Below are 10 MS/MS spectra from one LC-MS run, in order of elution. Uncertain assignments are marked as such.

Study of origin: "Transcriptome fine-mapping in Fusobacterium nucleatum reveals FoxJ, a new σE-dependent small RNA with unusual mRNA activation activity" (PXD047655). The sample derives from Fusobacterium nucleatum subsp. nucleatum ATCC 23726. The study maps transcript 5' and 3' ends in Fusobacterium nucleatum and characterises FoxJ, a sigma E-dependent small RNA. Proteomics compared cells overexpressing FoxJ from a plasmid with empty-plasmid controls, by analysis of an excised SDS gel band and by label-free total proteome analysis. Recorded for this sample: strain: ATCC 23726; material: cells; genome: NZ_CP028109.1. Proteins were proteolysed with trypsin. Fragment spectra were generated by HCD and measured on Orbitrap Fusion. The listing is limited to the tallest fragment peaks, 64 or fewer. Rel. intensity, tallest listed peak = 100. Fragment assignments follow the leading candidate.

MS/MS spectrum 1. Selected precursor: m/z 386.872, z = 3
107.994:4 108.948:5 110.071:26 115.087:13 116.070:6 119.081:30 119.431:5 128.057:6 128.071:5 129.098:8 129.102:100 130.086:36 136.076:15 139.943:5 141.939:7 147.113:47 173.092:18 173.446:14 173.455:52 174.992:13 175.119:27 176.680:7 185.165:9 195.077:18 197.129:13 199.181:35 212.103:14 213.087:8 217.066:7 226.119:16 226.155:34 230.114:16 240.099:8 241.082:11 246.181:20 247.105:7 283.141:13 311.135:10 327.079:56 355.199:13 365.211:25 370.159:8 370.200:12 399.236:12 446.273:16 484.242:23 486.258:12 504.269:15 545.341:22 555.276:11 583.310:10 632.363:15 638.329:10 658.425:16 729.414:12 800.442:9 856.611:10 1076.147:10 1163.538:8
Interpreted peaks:
129.102 y1-H2O
130.086 y1-NH3
147.113 y1
212.103 b2-H2O
213.087 b2-NH3
230.114 b2
246.181 y2
355.199 int(PKE)
365.211 y6 2+
484.242 int(PKEE)
486.258 y4-H2O
504.269 y4
583.310 int(PKEEV)
632.363 y5
729.414 y6
Possible sequences: {"TQEAPKEEVK": "very high"}
Modified residues: none; Monoisotopic mass: 1157.5928 Da; Precursor neutral mass: 1157.594 Da

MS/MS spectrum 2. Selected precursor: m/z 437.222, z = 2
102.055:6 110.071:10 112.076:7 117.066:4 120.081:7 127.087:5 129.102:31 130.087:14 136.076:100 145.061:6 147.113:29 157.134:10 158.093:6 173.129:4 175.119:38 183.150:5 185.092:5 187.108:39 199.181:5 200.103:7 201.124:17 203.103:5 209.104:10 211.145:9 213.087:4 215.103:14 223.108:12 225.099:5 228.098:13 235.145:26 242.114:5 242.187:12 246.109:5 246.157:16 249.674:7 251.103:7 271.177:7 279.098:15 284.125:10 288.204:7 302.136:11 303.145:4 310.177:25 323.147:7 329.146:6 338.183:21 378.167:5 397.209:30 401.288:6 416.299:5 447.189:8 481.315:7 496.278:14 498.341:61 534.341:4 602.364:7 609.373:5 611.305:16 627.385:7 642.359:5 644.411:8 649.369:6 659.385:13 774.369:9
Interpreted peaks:
129.102 y1-H2O
130.087 y1-NH3
136.076 immonium Y
147.113 y1
235.145 a2
284.125 int(DVS-H2O)
302.136 int(DVS)
310.177 y2
378.167 b3
397.209 y3
496.278 y4
611.305 y5
774.369 y6
Possible sequences: {"VYDVSYK": "very high"}
Modified residues: none; Monoisotopic mass: 872.4280 Da; Precursor neutral mass: 872.429 Da
Apparently also in the isolation window: SGTEPLIR, charge 2, m/z 436.75; its peaks: b2 145.061, y1 175.119, b3 246.109, y2 288.204, y3 401.288, y4 498.341, y5 627.385

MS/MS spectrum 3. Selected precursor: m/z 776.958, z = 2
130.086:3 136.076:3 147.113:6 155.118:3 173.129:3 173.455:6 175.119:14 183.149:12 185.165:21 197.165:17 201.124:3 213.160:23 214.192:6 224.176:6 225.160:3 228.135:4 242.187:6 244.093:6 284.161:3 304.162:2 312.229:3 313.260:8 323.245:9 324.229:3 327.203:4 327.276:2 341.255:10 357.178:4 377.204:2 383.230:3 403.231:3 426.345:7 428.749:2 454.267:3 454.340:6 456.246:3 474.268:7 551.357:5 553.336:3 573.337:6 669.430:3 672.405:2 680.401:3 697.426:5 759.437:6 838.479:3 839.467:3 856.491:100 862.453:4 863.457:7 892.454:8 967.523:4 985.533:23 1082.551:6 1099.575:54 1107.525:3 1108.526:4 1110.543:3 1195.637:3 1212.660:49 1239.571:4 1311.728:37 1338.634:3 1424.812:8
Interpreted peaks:
175.119 y1
185.165 int(IV-CO)
213.160 int(IV)
214.192 a2
224.176 b2-H2O
225.160 b2-NH3
228.135 int(LN)
242.187 b2
244.093 int(NE)
284.161 int(PSV)
304.162 y2
313.260 a3
323.245 b3-H2O
324.229 b3-NH3
327.203 int(VLN)
341.255 b3
357.178 int(LNE)
383.230 int(PSVV)
403.231 y3
426.345 a4
428.749 y8 2+
454.267 int(PSVVA)
454.340 b4
456.246 int(VLNE)
474.268 y4
551.357 b5-NH3
553.336 int(PSVVAV)
573.337 y5
669.430 a6
672.405 y6
680.401 b6-NH3
697.426 b6
759.437 y7
838.479 y8-H2O
839.467 y8-NH3
856.491 y8
967.523 y9-H2O
985.533 y9
1082.551 y10-NH3
1099.575 y10
1195.637 y11-NH3
1212.660 y11
1311.728 y12
1424.812 y13
Possible sequences: {"KIVLNEPSVVAVER": "very high"}
Modified residues: none; Monoisotopic mass: 1551.8984 Da; Precursor neutral mass: 1551.901 Da

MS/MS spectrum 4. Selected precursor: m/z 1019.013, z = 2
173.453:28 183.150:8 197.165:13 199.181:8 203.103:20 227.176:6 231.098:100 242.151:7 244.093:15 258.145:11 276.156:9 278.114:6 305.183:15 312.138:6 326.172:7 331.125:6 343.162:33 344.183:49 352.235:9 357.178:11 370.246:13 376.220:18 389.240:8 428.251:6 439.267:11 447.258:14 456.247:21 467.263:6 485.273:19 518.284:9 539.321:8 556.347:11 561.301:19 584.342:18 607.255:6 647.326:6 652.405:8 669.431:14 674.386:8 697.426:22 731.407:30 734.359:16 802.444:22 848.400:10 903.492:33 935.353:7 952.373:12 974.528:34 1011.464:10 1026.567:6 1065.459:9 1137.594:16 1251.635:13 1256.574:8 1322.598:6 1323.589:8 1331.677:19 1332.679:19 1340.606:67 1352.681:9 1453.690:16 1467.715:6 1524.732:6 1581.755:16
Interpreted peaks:
258.145 y2-H2O
276.156 y2
331.125 int(NSE)
343.162 int(QDV)
352.235 b3-H2O
357.178 int(IQD)
370.246 b3
389.240 y3
456.247 int(IQDV)
467.263 b4-H2O
485.273 b4
518.284 y4
556.347 a5
584.342 b5
607.255 int(PTMYN)
647.326 y5
669.431 a6
697.426 b6
734.359 y6
848.400 y7
1011.464 y8
1026.567 b9
1322.598 y11-H2O
1323.589 y11-NH3
1340.606 y11
1453.690 y12
Possible sequences: {"KIQDVLPTMYNSEEIEK": "very high"}
Modified residues: none; Monoisotopic mass: 2036.0136 Da; Precursor neutral mass: 2036.011 Da

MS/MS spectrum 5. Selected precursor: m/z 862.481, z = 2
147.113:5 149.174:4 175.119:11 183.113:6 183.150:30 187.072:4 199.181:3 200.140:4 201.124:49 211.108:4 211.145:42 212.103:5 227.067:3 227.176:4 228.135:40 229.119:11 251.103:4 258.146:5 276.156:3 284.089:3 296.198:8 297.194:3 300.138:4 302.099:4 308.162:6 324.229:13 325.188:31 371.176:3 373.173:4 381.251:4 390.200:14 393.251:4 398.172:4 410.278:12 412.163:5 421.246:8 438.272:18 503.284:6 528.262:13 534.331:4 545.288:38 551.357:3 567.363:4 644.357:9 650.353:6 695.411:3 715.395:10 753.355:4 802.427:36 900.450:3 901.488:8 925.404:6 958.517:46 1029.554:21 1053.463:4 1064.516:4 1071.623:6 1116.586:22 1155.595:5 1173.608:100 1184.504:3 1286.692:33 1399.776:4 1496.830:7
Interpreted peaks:
175.119 y1
183.150 int(PL-CO)
199.181 int(LI-CO)
200.140 a2
211.108 b2-NH3
211.145 int(PL)
212.103 int(NP)
227.176 int(LI)
228.135 b2
258.146 int(IGS)
297.194 a3
300.138 int(PMA)
308.162 b3-NH3
324.229 int(PLI)
325.188 b3
371.176 int(PMAA)
381.251 int(PLIG)
410.278 a4
421.246 b4-NH3
438.272 b4
528.262 y5-NH3
534.331 b5-NH3
545.288 y5
551.357 b5
644.357 y6
695.411 b7
715.395 y7
802.427 y8
901.488 y9
958.517 y10
1029.554 y11
1116.586 y12
1155.595 y13-H2O
1173.608 y13
1286.692 y14
1399.776 y15
1496.830 y16
Possible sequences: {"INPLIGSAGVSAVPMAAR": "very high"}
Modified residues: none; Monoisotopic mass: 1722.9451 Da; Precursor neutral mass: 1722.947 Da
Apparently also in the isolation window: DLEDGEYSYFINEK, charge 2, m/z 861.38; its peaks: y1 147.113, b2 229.119, y2 276.156, y3 390.200, y4 503.284, y5 650.353, y7 900.450

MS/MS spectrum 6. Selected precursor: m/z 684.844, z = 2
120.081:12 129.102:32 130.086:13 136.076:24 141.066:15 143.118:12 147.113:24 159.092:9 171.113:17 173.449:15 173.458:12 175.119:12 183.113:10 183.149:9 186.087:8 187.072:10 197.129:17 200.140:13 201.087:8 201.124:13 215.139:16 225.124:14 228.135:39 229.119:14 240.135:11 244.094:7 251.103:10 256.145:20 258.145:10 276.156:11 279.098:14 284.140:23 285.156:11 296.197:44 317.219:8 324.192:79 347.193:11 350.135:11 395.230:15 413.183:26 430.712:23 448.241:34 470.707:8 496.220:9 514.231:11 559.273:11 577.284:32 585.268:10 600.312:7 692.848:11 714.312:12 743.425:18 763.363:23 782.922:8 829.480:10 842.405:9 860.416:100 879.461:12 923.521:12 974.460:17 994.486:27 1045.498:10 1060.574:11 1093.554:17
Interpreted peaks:
129.102 y1-H2O
130.086 y1-NH3
143.118 int(VA-CO)
147.113 y1
159.092 immonium W
171.113 int(VA)
186.087 int(AN)
197.129 a2
201.087 int(AE)
225.124 b2
256.145 int(PW-CO)
258.145 y2-H2O
276.156 y2
284.140 int(PW)
285.156 int(VAN)
296.197 a3
324.192 b3
347.193 y3
395.230 b4
413.183 int(PWE)
430.712 y7 2+
448.241 y4
514.231 int(PWET)
559.273 y5-H2O
577.284 y5
585.268 int(PWETA)
714.312 int(PWETAE)
763.363 y6
842.405 y7-H2O
860.416 y7
974.460 y8
1045.498 y9
Possible sequences: {"(-17.03)-QLVANPWETAEK": "very high"}
Modified residues: cyclisation to pyroglutamate on the N-terminus; Monoisotopic mass: 1367.6721 Da; Precursor neutral mass: 1367.673 Da
Apparently also in the isolation window: INIIDTPGHVDFTVEVER, charge 3, m/z 685.35; its peaks: y1 175.119, b2 228.135, y7 879.461, y8 994.486, b10 1060.574, y9 1093.554

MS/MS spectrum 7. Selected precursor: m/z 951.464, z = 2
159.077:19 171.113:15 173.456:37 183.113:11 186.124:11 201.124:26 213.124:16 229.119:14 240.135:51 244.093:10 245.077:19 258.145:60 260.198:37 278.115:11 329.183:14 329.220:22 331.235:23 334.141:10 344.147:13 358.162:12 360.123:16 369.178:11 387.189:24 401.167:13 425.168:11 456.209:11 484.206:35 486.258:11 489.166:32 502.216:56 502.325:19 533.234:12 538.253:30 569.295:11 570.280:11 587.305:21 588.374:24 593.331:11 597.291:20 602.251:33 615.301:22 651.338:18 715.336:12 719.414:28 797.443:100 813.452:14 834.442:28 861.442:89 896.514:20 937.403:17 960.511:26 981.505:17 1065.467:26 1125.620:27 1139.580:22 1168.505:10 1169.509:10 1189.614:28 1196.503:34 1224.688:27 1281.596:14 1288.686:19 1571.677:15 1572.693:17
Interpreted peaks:
260.198 y2
331.235 y3
533.234 b9 2+
593.331 y5
937.403 b8
1065.467 b9
1168.505 a10
1169.509 a10 isotope
1196.503 b10
1571.677 b13
1572.693 b13 isotope
Possible sequences: {"NRYTEGSEQMIFDALK": "high"}
Modified residues: none; Monoisotopic mass: 1900.8989 Da; Precursor neutral mass: 1900.913 Da

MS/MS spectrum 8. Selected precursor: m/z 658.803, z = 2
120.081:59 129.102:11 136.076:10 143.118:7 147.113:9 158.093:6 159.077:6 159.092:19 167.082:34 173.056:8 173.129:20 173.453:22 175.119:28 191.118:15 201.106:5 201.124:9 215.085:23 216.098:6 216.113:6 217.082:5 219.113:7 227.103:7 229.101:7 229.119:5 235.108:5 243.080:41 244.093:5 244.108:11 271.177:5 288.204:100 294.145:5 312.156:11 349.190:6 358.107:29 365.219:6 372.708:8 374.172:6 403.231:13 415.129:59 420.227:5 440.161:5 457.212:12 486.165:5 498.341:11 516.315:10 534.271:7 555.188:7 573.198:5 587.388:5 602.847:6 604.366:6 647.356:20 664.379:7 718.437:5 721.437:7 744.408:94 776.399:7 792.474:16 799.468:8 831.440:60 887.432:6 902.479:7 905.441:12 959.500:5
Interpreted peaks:
158.093 y1-NH3
159.077 int(AS)
173.056 int(DG)
175.119 y1
201.106 int(PM-CO)
201.124 int(LD-CO)
215.085 a2
216.098 int(GAS)
229.101 int(PM)
229.119 int(LD)
243.080 b2
244.093 int(DGA)
271.177 y2-NH3
288.204 y2
358.107 b3
372.708 y6 2+
403.231 y3
415.129 b4
457.212 int(PMLD)
486.165 b5
516.315 y4
555.188 b6-H2O
573.198 b6
647.356 y5
744.408 y6
831.440 y7
902.479 y8
959.500 y9
Possible sequences: {"(-17.03)-QMDGASPMLDLR": "low", "(-17.03)-QMDGASPMIDLR": "low"}
Leucine and isoleucine cannot be told apart here.
Precursor neutral mass: 1315.591 Da

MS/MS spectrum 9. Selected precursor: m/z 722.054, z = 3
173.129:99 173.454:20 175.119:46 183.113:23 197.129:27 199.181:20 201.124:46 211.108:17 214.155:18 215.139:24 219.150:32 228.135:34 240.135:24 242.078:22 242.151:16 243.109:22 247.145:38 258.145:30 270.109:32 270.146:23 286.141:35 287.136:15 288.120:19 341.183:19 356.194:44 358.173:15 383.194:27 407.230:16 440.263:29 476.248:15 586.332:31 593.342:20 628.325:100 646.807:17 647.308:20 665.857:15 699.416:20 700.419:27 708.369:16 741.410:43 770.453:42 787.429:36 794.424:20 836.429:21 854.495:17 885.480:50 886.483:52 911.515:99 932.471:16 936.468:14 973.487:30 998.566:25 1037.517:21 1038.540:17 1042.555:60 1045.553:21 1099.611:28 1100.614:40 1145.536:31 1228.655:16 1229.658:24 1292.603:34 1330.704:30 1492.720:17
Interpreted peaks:
219.150 a2
247.145 b2
787.429 y14 2+
885.480 y16-NH3 2+
1038.540 y9
Possible sequences: {"VFMVNPPVELYDSAVKLDK": "low"}
Precursor neutral mass: 2163.140 Da
Apparently also in the isolation window: EASLMGLLPC(+57.02)PVR, charge 2, m/z 721.88; its peaks: y1 175.119, b3 288.120, y5 628.325, y6 741.410, y7 854.495, y8 911.515, y9 1042.555

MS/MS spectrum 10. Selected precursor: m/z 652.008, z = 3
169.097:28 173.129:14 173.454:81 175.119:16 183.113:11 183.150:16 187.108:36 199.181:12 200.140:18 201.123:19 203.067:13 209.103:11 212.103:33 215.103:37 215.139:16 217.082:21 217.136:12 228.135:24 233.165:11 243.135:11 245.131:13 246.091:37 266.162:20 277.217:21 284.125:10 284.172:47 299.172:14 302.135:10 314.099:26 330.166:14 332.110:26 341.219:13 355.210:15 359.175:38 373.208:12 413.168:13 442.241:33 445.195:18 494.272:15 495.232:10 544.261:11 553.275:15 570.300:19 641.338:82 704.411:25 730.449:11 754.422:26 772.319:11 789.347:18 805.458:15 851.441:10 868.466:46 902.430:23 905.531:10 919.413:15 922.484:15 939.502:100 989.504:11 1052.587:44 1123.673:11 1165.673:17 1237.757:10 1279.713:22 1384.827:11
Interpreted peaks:
187.108 a2
200.140 int(NL-CO)
203.067 int(DS)
209.103 int(AH)
215.103 b2
215.139 int(EI-CO)
217.082 int(SE)
217.136 int(IM-CO)
228.135 int(NL)
243.135 int(EI)
245.131 int(IM)
246.091 int(MN)
266.162 y2-H2O
284.125 b3-H2O
284.172 y2
299.172 int(LAN)
302.135 b3
314.099 int(DSE-H2O)
330.166 int(SEI)
332.110 int(DSE)
341.219 int(NLL)
355.210 y3
359.175 int(IMN)
413.168 b4-H2O
442.241 y4
445.195 int(DSEI)
544.261 b5
553.275 y5-NH3
570.300 y5
641.338 y6
754.422 y7
772.319 b7-NH3
789.347 b7
851.441 y8-NH3
868.466 y8
902.430 b8
922.484 y9-NH3
939.502 y9
1052.587 y10
1165.673 y11
1279.713 y12
Possible sequences: {"VDSEIMNLLANIAQSAHK": "very high"}
Modified residues: none; Monoisotopic mass: 1952.9990 Da; Precursor neutral mass: 1953.002 Da